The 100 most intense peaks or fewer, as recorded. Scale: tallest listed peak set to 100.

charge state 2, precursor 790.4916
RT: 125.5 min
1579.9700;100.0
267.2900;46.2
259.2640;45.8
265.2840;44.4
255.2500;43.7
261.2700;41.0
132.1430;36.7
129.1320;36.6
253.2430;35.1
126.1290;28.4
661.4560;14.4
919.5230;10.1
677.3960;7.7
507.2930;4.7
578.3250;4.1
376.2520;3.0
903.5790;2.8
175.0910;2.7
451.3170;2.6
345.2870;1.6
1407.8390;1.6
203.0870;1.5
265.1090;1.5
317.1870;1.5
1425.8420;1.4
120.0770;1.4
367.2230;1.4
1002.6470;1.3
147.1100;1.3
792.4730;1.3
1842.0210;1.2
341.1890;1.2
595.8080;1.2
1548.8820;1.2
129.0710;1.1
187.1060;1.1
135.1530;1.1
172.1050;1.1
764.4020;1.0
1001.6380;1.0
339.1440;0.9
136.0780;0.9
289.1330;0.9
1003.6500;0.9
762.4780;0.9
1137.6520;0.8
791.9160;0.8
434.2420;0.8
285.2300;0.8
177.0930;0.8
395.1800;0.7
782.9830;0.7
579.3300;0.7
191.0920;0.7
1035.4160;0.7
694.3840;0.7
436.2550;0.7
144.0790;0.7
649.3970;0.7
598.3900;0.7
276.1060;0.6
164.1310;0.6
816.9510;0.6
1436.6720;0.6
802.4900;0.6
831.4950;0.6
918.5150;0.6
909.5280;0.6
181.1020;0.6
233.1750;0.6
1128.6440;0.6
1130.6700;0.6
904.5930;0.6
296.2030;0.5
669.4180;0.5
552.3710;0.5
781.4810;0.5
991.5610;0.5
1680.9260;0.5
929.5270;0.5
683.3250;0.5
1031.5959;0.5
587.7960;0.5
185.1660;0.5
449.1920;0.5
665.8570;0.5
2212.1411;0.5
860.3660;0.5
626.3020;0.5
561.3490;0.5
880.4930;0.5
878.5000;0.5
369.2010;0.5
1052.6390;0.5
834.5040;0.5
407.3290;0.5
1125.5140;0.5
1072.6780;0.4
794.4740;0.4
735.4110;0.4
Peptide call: (tmtpro)-AMAVLEPLK(tmtpro) (prob. 0.90)
PTMs: a TMTpro tag on the N-terminus and a TMTpro tag on K9; Monoisotopic mass: 1578.9664 Da; Intensity explained: 45%; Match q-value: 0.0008; Order not fixed by the main ion series: L5-E6, P7-L8
Fragment matches:
126.1290  tag reporter
129.1320  tag reporter
132.1430  tag reporter
135.1530  tag reporter
376.2520  b1
451.3170  y1
507.2930  b2
578.3250  b3
579.3300  b3 M+1
649.3970  a4
661.4560  y3
677.3960  b4
781.4810  parent-H2O++
903.5790  y5
919.5230  b6
1002.6470  y6
1003.6500  y6 M+1
1579.9700  parent

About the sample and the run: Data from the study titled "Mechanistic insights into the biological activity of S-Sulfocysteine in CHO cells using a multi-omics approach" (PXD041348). Taxon: Cricetulus griseus. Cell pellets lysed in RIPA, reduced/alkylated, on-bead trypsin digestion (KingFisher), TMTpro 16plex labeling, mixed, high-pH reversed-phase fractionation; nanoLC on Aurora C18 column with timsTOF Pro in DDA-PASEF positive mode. The digestion used trypsin. The mass spectrometer used for acquisition was timsTOF Pro.